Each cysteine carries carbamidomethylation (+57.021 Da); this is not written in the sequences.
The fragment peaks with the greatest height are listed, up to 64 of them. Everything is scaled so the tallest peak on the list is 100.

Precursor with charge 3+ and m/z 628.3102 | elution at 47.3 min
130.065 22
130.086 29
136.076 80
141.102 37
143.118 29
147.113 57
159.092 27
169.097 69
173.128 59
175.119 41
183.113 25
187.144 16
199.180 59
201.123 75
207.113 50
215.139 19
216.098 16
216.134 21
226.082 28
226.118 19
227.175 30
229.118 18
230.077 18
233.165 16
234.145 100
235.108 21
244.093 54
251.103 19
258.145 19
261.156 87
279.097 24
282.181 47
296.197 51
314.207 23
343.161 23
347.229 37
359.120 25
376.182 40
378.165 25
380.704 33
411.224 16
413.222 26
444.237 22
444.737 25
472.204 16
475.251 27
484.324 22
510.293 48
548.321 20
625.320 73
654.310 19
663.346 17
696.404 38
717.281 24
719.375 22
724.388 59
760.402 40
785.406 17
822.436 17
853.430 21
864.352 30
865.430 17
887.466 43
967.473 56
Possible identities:
1) ISILNN(deam)EMNEVDYISK: tentative, 50%
2) ISILN(deam)NEMNEVDYISK: tentative, 50%
Protein's organism: Aliivibrio salmonicida
Labelled peaks for the first candidate: 130.086 is y1-NH3; 136.076 is immonium Y; 147.113 is y1; 173.128 is a2; 183.113 is b2-H2O; 201.123 is b2; 216.134 is y2-H2O; 234.145 is y2; 296.197 is b3-H2O; 314.207 is b3; 343.161 is internal LNN(deam); 347.229 is y3; 359.120 is internal NN(deam)E; 378.165 is internal VDY; 472.204 is internal LNN(deam)E; 510.293 is y4; 625.320 is y5; 724.388 is y6; 785.406 is b7; 853.430 is y7; 967.473 is y8

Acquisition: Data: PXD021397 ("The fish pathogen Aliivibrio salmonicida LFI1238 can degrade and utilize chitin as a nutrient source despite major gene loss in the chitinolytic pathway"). The sample analysed here came from Aliivibrio salmonicida LFI1238. Sample conditions: strain: LFI1238; medium: minimal medium with 1% beta-chitin as sole carbon source; time: mid-exponential phase. Protease used: trypsin. The instrument was Q Exactive, and the fragmentation method was HCD.